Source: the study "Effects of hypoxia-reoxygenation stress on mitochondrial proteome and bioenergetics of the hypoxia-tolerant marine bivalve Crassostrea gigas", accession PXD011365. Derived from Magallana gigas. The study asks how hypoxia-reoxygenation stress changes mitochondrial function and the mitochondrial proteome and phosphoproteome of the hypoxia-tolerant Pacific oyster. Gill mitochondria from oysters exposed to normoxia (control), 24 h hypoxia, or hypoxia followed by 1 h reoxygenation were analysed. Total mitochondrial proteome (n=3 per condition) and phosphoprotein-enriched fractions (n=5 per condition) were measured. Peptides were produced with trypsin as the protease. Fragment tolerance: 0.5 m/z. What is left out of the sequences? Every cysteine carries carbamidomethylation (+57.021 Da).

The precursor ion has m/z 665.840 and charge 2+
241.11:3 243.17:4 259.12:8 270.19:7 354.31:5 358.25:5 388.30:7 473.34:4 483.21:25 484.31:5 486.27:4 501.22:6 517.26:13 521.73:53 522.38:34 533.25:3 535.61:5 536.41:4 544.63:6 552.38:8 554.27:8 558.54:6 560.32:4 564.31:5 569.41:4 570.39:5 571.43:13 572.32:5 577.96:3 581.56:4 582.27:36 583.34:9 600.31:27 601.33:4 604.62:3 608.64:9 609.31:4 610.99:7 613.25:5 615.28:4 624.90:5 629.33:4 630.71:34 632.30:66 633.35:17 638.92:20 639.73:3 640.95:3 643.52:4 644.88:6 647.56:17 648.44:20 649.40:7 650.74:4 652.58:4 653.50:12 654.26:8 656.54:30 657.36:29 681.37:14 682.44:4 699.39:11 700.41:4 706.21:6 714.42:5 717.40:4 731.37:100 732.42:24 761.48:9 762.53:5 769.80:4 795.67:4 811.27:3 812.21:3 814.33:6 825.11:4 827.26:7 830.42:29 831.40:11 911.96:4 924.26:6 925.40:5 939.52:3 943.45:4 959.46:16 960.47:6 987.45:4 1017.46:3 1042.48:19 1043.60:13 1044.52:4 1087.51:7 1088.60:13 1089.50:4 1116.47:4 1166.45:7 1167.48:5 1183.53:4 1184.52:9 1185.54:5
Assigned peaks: 388.30: y(3) +QIK, 517.26: y(4) +E, 632.30: y(5) +D, 731.37: y(6) +V, 830.42: y(7) +V, 959.46: y(8) +E, 1088.60: y(9) +E, 501.22: b(4), 600.31: b(5) +V, 699.39: b(6) +V, 814.33: b(7) +D, 943.45: b(8) +E, 1184.52: b(10) +QI, 615.28: y(5)-NH3, 483.21: b(4)-H2O, 582.27: b(5)-H2O, 681.37: b(6)-H2O, 1166.45: b(10)-H2O, 484.31: b(4)-H2O 13C, 583.34: b(5)-H2O 13C, 633.35: y(5) 13C, 682.44: b(6)-H2O 13C, 700.41: b(6) 13C, 732.42: y(6) 13C, 831.40: y(7) 13C, 960.47: y(8) 13C, 1089.50: y(9) 13C, 1185.54: b(10) 13C
Peptide call: ELEEVVDEQIK
Probability: 0.99
Elemental formula: C57H95N13O23
Monoisotopic mass: 1329.6664 Da
Bonds covered: 8 of 10
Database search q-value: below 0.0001
Measured neutral mass: 1329.665 Da
Residues whose order the peaks leave open: E1-L2, Q9-I10